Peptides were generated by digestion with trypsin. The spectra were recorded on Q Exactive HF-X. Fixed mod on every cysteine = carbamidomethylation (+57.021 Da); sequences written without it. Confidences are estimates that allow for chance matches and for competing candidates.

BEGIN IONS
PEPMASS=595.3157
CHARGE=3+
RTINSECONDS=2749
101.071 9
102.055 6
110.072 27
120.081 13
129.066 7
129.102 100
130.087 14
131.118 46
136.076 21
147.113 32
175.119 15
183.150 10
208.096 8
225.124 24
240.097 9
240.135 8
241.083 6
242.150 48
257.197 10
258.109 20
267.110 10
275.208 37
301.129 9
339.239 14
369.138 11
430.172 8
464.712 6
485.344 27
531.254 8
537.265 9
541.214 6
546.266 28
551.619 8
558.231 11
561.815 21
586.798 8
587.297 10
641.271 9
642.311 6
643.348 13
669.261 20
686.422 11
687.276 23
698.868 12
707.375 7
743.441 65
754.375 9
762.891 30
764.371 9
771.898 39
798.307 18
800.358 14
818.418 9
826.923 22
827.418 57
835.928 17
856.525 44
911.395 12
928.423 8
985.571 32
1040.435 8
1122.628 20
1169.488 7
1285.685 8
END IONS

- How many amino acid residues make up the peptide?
  The peptide has 16 residues.

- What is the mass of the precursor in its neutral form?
  The expression (m/z − 1.00728) × 3 evaluates to 1782.925 Da.

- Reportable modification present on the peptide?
  Yes. Modification list: deamidation on Q3.

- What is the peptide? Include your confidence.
  IQQ(deam)QYHEIGGGSPIKK (90%); IQQQ(deam)YHEIGGGSPIKK (10%)

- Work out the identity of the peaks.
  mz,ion
147.113,y1+
275.208,y2+
485.344,y4+
686.422,y7+
743.441,y8+
856.525,y9+
985.571,y10+
1122.628,y11+
561.815,y11++
1285.685,y12+
643.348,y12++
707.375,y13++
771.898,y14++
835.928,y15++
242.150,b2+
928.423,b7+
464.712,b7++
129.102,y1-H2O+
130.087,y1-NH3+
257.197,y2-H2O+
698.868,y13-NH3++
762.891,y14-H2O++
826.923,y15-H2O++
827.418,y15-NH3++
225.124,b2-NH3+
911.395,b7-NH3+
258.109,int(QQ(deam))
267.110,int(HE)
301.129,int(YH)
339.239,int(PIK)
430.172,int(YHE)
558.231,int(Q(deam)QYH)
101.071,imm Q
102.055,imm E
110.072,imm H
136.076,imm Y

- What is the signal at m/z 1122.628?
  Peak m/z 1122.628 -> y11+: the last 11 residues (HEIGGGSPIKK), charge 1+.

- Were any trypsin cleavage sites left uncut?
  Cleavage was missed after K15, for a total of 1.

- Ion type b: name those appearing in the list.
  b2 and b7.

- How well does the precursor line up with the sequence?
  Error -0.7 ppm vs. calculated m/z 595.3161.